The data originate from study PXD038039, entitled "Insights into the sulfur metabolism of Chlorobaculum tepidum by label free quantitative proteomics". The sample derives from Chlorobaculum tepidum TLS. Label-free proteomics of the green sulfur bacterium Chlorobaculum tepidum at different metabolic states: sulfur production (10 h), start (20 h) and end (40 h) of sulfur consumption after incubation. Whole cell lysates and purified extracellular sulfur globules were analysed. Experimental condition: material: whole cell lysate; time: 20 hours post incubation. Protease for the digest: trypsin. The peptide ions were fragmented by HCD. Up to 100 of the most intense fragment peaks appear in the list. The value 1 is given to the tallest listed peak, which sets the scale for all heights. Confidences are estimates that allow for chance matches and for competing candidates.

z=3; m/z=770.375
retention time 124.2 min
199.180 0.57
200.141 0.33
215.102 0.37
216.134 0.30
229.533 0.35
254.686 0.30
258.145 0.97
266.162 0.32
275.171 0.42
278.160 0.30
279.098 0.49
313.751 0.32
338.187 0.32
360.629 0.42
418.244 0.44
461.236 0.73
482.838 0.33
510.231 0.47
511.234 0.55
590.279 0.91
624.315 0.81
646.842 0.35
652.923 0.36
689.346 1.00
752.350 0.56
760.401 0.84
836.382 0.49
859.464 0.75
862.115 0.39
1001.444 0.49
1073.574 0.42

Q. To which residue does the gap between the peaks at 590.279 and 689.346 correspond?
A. Between the peaks lies a gap of 99.067, matching valine (V), for which the residue mass is 99.068.

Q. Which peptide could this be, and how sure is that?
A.
1. KAFASTPGVVDVDWM[Oxidation]VEADQK, confident

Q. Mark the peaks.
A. 689.346 [y6], 258.145 [y2-NH3], 590.279 [y5], 760.401 [b8], 859.464 [b9], 461.236 [y4], 836.382 [y7], 418.244 [b4], 1073.574 [b11], 275.171 [y2], 215.102 [int. VD], 200.141 [b2]